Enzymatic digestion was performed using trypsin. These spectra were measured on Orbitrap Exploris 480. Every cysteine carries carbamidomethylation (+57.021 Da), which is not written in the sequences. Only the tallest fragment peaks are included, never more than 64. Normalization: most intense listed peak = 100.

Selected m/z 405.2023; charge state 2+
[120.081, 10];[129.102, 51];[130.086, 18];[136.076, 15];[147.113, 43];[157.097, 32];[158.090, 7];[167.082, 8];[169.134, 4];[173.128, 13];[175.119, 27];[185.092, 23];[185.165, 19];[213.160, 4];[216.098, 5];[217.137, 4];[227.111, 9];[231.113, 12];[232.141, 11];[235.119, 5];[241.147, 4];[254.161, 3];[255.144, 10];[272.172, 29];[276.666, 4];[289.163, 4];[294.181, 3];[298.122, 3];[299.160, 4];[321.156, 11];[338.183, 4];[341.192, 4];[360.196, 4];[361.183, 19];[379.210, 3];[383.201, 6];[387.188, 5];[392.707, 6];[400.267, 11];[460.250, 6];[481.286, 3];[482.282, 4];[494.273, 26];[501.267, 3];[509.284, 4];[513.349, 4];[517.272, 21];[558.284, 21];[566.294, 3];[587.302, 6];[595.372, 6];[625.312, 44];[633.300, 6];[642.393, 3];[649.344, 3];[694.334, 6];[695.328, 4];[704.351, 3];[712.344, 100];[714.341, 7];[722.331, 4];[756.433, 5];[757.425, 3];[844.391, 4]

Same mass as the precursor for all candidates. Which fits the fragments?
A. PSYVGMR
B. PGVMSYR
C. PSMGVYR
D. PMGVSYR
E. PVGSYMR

C. Matched b and y fragment ions: 4 for A, 3 for B, 6 for C, 3 for D and 2 for E.

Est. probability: 0.99
Peak assignments: 136.076 is imm(Y), 157.097 is a_2, 158.090 is y_1-NH3, 167.082 is b_2-H2O, 175.119 is y_1, 185.092 is b_2, 298.122 is b_3-H2O, 321.156 is y_2-NH3, 338.183 is y_2, 494.273 is y_4, 625.312 is y_5, 694.334 is y_6-H2O, 712.344 is y_6